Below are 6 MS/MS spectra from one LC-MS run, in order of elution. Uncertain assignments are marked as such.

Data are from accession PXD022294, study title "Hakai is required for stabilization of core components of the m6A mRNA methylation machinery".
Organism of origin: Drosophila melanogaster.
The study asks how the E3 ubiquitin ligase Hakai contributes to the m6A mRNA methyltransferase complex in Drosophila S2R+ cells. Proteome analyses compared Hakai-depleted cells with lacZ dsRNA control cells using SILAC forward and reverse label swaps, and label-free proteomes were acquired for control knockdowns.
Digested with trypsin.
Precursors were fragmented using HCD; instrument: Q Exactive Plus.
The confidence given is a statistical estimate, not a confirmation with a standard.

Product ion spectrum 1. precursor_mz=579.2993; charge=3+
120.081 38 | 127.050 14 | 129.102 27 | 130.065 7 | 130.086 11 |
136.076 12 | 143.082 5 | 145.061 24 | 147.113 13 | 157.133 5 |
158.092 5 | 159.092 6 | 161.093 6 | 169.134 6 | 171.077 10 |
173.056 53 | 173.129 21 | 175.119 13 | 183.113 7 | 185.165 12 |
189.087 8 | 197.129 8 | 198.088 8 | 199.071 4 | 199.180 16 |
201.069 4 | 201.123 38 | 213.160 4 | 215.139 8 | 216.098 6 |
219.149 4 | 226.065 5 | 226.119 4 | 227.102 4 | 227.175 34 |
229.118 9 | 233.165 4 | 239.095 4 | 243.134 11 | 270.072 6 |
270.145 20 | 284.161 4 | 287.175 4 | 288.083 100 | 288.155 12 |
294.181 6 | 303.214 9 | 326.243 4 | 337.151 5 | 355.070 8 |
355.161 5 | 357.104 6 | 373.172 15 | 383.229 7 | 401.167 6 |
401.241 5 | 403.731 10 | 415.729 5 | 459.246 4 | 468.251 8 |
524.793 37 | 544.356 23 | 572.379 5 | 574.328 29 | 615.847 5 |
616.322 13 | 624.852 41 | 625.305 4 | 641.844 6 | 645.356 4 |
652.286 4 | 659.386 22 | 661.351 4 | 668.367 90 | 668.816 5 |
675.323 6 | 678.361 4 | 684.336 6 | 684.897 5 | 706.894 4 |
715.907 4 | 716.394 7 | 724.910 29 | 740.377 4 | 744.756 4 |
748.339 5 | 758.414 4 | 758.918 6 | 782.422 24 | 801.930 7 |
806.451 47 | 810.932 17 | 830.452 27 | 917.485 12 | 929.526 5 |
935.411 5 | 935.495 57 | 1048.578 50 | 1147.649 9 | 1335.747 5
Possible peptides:
* N[Deamidated]GDLSTVLEFDQLRK [99%]
Monoisotopic mass: 1734.8788 Da
Explained intensity: 73%
From protein: phosphoinositide 5-phosphatase (Synj, Q5U0V7)
Location: 758-772
Organism: Drosophila melanogaster
Order not fixed by the main ion series: Q12-L13
Identified fragments: 120.08 (F immonium) | 129.10 (y_1-H2O+) | 130.09 (y_1-NH3+) | 145.06 (a_2+) | 147.11 (y_1+) | 161.09 (int ST-CO) | 171.08 (int ST-H2O) | 173.06 (b_2+) | 173.13 (int LS-CO) | 183.11 (int LS-H2O) | 185.17 (int VL-CO) | 189.09 (int ST) | 201.12 (int LS) | 213.16 (int VL) | 215.14 (int LE-CO) | 229.12 (int DL) | 243.13 (int LE) | 270.07 (b_3-H2O+) | 270.15 (int STV-H2O) | 288.08 (b_3+) | 288.16 (int STV) | 303.21 (y_2+) | 373.17 (a_4+) | 401.17 (b_4+) | 401.24 (int LSTV) | 403.73 (y_6++) | 459.25 (y_7-H2O++) | 468.25 (y_7++) | 524.79 (y_8++) | 544.36 (y_4+) | 574.33 (y_9++) | 615.85 (y_10-H2O++) | 624.85 (y_10++) | 659.39 (y_5+) | 668.37 (y_11++) | 715.91 (y_12-H2O++) | 716.39 (y_12-NH3++) | 724.91 (y_12++) | 782.42 (y_13++) | 801.93 (y_14-H2O++) | 806.45 (y_6+) | 810.93 (y_14++) | 917.49 (y_7-H2O+) | 935.50 (y_7+) | 1048.58 (y_8+) | 1147.65 (y_9+)

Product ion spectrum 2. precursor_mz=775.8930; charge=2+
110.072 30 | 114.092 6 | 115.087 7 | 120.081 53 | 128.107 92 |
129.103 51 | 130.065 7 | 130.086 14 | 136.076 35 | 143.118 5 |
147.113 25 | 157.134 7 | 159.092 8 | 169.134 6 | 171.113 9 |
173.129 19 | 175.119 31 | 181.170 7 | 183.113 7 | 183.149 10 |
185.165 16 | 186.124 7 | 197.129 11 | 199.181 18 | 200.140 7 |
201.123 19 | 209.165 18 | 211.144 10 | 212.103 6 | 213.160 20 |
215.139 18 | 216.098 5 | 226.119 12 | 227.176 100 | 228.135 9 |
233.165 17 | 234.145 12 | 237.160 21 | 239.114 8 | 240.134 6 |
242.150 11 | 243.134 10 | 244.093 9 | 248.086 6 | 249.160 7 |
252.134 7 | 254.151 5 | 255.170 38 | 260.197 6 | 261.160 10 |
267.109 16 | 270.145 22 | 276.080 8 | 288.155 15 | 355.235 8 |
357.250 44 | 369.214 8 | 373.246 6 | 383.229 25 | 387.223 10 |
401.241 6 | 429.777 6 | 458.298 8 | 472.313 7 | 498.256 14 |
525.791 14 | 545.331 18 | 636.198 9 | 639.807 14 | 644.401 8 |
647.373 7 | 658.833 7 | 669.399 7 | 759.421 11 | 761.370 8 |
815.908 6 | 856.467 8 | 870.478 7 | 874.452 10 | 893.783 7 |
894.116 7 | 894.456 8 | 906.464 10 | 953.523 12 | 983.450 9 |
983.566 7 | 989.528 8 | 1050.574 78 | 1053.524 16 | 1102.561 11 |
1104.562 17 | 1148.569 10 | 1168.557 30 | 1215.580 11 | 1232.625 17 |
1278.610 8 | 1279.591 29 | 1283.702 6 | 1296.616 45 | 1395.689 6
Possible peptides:
* [Acetyl]-IVQDFM[Oxidation]DVSTPLK [80%]
* something else [20%]
Identified fragments: 120.08 (F immonium) | 128.11 (a_1+) | 129.10 (y_1-H2O+) | 130.09 (y_1-NH3+) | 147.11 (y_1+) | 183.15 (int PL-CO) | 200.14 (int VQ-CO) | 211.14 (int PL) | 216.10 (int QD-CO) | 227.18 (a_2+) | 228.14 (int VQ) | 237.16 (b_2-H2O+) | 244.09 (int QD) | 255.17 (b_2+) | 260.20 (y_2+) | 270.15 (int VST-H2O) | 288.16 (int VST) | 355.24 (a_3+) | 357.25 (y_3+) | 383.23 (b_3+) | 458.30 (y_4+) | 498.26 (b_4+) | 545.33 (y_5+) | 639.81 (y_11-H2O++) | 644.40 (y_6+) | 759.42 (y_7+) | 906.46 (y_8+) | 989.53 (y_9-CH4SO+) | 1053.52 (y_9+) | 1104.56 (y_10-CH4SO+) | 1168.56 (y_10+) | 1232.63 (y_11-CH4SO+) | 1278.61 (y_11-H2O+) | 1279.59 (y_11-NH3+) | 1296.62 (y_11+) | 1395.69 (y_12+)

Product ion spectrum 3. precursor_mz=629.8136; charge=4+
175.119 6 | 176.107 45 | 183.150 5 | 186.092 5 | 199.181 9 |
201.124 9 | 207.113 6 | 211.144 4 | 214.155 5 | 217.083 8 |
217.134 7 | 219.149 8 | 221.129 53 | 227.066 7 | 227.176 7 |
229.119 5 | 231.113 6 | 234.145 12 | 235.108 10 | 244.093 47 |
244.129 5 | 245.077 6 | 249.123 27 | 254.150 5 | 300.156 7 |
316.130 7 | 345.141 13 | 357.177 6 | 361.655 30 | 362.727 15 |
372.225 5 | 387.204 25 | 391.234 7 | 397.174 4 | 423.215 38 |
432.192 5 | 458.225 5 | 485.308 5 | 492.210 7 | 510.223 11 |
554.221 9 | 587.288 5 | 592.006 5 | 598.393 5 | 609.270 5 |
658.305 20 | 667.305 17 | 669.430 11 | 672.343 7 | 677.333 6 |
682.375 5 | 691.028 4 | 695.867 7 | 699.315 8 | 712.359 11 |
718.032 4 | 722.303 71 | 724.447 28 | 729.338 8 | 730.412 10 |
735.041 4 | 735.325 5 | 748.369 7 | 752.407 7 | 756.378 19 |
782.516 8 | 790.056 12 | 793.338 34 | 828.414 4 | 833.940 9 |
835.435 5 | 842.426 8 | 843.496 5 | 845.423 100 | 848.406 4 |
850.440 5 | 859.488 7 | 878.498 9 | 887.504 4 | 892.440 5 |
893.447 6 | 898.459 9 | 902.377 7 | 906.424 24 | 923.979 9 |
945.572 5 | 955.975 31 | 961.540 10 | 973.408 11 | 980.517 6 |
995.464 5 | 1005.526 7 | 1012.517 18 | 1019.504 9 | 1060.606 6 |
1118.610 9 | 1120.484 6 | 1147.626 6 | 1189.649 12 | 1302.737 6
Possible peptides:
* FTDQIDEYIKDKLLAPDM[Oxidation]ESK selected as M+1 [99%]
Monoisotopic mass: 2514.2200 Da
Explained intensity: 41%
From protein: SD10334p (unc-45, Q960B1)
Location: 381-401
Organism: Drosophila melanogaster
Order not fixed by the main ion series: K10-K12, P16-D17, M18-E19, S20-K21
Identified fragments: 221.13 (a_2+) | 231.11 (b_2-H2O+) | 234.15 (y_2+) | 249.12 (b_2+) | 345.14 (int TDQ) | 357.18 (int DQI) | 361.66 (y_6++) | 372.23 (int KDK) | 397.17 (y_7++) | 458.23 (int TDQI) | 485.31 (int IKDK) | 492.21 (b_4+) | 510.22 (y_4+) | 587.29 (b_5-H2O+) | 658.31 (y_6-CH4SO+) | 695.87 (y_12++) | 718.03 (y_18+++) | 722.30 (y_6+) | 729.34 (y_7-CH4SO+) | 752.41 (y_13++) | 756.38 (y_19+++) | 790.06 (y_20+++) | 793.34 (y_7+) | 833.94 (y_14++) | 842.43 (y_8-CH4SO+) | 898.46 (y_15++) | 906.42 (y_8+) | 923.98 (y_16-CH4SO++) | 955.98 (y_16++) | 980.52 (y_17-CH4SO++) | 1012.52 (y_17++) | 1019.50 (y_9+)

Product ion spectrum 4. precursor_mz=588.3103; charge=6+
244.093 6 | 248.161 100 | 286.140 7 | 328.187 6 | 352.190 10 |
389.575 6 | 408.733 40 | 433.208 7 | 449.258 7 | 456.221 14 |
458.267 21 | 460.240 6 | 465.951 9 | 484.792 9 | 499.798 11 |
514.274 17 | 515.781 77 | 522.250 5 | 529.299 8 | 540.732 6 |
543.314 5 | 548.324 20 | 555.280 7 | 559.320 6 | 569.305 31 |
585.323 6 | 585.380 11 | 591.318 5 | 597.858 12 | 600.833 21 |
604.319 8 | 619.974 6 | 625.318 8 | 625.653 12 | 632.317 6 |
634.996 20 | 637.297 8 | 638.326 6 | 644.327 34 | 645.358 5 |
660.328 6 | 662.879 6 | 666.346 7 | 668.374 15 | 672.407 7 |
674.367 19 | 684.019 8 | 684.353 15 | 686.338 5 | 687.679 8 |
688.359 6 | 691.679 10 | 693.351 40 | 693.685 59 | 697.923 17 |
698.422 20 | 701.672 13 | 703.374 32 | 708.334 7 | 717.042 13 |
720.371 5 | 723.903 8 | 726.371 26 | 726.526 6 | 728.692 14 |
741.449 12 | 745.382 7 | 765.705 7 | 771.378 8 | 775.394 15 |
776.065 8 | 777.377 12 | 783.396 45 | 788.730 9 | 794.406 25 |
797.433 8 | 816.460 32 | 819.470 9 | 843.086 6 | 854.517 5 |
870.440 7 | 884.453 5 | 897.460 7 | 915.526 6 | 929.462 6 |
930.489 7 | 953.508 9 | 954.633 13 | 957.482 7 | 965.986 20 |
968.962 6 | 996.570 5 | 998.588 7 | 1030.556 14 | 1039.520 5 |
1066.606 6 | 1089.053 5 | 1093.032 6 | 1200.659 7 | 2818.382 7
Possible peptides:
* VVSKDVLKEPVEQNC[Nethylmaleimide]HFVFGIDVLSRPDTK selected as M+1 [99%]
Monoisotopic mass: 3522.8181 Da
Explained intensity: 58%
Order not fixed by the main ion series: V1-D5, V6-L7, K8-E9, E12-Q13, N14-C15, S25-R26, P27-D28, T29-K30
Identified fragments: 248.16 (y_2+) | 286.14 (int GID) | 328.19 (int DVL) | 352.19 (y_6++) | 408.73 (y_7++) | 433.21 (int FGID) | 449.26 (y_8-H2O++) | 456.22 (int SRPD) | 458.27 (y_8++) | 460.24 (y_4+) | 499.80 (b_9++) | 515.78 (y_9++) | 529.30 (b_5+) | 548.32 (b_10++) | 597.86 (b_11++) | 600.83 (y_11++) | 644.33 (b_16+++) | 674.37 (y_12++) | 691.68 (y_17+++) | 693.35 (b_17+++) | 693.69 (b_17+++ isotope) | 703.37 (y_6+) | 723.90 (y_13++) | 726.37 (b_18+++) | 741.45 (b_7+) | 775.39 (b_19+++) | 777.38 (y_19+++) | 794.41 (b_20+++) | 797.43 (y_14++) | 816.46 (y_7+) | 870.44 (b_22+++) | 897.46 (b_15++) | 915.53 (y_8+) | 957.48 (b_16-NH3++) | 965.99 (b_16++) | 998.59 (b_9+) | 1030.56 (y_9+) | 1039.52 (b_17++) | 1089.05 (b_18++) | 1200.66 (y_11+)

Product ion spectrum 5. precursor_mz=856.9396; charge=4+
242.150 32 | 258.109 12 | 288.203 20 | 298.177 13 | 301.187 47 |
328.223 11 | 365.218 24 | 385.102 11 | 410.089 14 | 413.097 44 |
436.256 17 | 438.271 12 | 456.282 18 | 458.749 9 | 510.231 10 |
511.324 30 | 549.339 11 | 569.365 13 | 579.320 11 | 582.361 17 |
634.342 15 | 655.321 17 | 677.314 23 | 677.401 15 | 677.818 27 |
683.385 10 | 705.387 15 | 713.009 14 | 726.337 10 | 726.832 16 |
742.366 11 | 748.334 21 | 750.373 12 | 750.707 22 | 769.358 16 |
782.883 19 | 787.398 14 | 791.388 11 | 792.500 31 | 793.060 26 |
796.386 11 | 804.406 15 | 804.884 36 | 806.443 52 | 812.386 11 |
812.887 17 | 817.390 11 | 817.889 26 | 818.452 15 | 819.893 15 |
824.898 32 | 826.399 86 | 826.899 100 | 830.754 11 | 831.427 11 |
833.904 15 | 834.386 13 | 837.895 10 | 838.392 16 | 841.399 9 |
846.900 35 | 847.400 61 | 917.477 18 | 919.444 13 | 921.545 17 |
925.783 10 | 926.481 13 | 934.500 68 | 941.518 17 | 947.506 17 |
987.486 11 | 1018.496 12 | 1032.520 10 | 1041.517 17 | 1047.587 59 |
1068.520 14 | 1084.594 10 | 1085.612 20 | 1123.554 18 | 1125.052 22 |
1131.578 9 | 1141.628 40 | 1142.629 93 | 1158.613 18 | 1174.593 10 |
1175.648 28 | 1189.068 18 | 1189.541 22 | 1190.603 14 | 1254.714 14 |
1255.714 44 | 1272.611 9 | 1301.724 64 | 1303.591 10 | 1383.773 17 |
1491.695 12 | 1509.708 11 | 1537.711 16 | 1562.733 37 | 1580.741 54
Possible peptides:
* TPVDSELLAKM[Oxidation]EQKEQEYLQLQEQLAFAK selected as M+1 [90%]
Monoisotopic mass: 3422.7279 Da
Explained intensity: 22%
From protein: Golgi microtubule-associated protein, isoform D (Gmap, A0A4D6K5M0)
Location: 640-668
Organism: Drosophila melanogaster
Order not fixed by the main ion series: P2-V3, D4-L7, L8-A9, K10-Y18, F27-K29
Identified fragments: 298.18 (b_3+) | 365.22 (y_3+) | 436.26 (y_4+) | 458.75 (y_8-H2O++) | 549.34 (y_5+) | 579.32 (y_10-H2O++) | 677.40 (y_6+) | 742.37 (b_7+) | 750.37 (b_19+++) | 750.71 (b_19+++ isotope) | 793.06 (b_20+++) | 806.44 (y_7+) | 830.75 (b_21+++) | 831.43 (y_28++++) | 917.48 (y_8-NH3+) | 926.48 (b_9+) | 934.50 (y_8+) | 1047.59 (y_9+) | 1068.52 (b_18++) | 1125.05 (b_19++) | 1158.61 (y_10-NH3+) | 1175.65 (y_10+)

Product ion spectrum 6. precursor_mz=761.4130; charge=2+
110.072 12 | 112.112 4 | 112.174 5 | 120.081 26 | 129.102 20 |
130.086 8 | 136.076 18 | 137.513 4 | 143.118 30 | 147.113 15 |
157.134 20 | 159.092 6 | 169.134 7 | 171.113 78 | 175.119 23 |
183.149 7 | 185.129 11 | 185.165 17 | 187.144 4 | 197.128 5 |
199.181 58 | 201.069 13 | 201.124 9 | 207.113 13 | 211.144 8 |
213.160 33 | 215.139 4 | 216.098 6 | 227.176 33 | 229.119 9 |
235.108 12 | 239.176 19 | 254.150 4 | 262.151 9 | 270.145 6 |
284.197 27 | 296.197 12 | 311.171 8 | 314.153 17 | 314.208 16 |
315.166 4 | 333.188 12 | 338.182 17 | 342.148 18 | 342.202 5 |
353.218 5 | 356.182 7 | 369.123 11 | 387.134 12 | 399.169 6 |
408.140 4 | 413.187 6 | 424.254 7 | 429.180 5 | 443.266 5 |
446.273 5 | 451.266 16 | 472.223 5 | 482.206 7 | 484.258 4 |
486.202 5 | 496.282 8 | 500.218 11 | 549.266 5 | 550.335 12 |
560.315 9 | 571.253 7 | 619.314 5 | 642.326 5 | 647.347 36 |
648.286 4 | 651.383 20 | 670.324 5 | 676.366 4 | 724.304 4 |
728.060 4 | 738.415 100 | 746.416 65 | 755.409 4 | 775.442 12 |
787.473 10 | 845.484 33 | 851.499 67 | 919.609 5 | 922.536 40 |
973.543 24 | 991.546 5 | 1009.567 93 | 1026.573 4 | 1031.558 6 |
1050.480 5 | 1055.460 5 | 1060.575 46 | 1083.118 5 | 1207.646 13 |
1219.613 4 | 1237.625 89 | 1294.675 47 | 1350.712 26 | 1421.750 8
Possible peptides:
* VALC[Nethylmaleimide]SALSTVIYR selected as M+1 [99%]
Monoisotopic mass: 1519.8069 Da
Explained intensity: 54%
Order not fixed by the main ion series: none
Identified fragments: 136.08 (Y immonium) | 143.12 (a_2+) | 157.13 (int AL-CO) | 171.11 (b_2+) | 175.12 (y_1+) | 185.13 (int AL) | 185.17 (int VI-CO) | 201.12 (int LS) | 213.16 (int VI) | 284.20 (b_3+) | 296.20 (int TVI-H2O) | 314.15 (int LC[Nethylmaleimide]-CO) | 314.21 (int TVI) | 338.18 (y_2+) | 342.15 (int LC[Nethylmaleimide]) | 369.12 (int C[Nethylmaleimide]SA-H2O) | 387.13 (int C[Nethylmaleimide]SA) | 413.19 (int ALC[Nethylmaleimide]) | 429.18 (int LC[Nethylmaleimide]S) | 451.27 (y_3+) | 496.28 (y_9-H2O++) | 500.22 (int ALC[Nethylmaleimide]S) | 550.34 (y_4+) | 619.31 (y_10++) | 642.33 (a_6+) | 651.38 (y_5+) | 670.32 (b_6+) | 738.42 (y_6+) | 851.50 (y_7+) | 922.54 (y_8+) | 1009.57 (y_9+) | 1219.61 (y_10-H2O+) | 1237.63 (y_10+) | 1350.71 (y_11+) | 1421.75 (y_12+)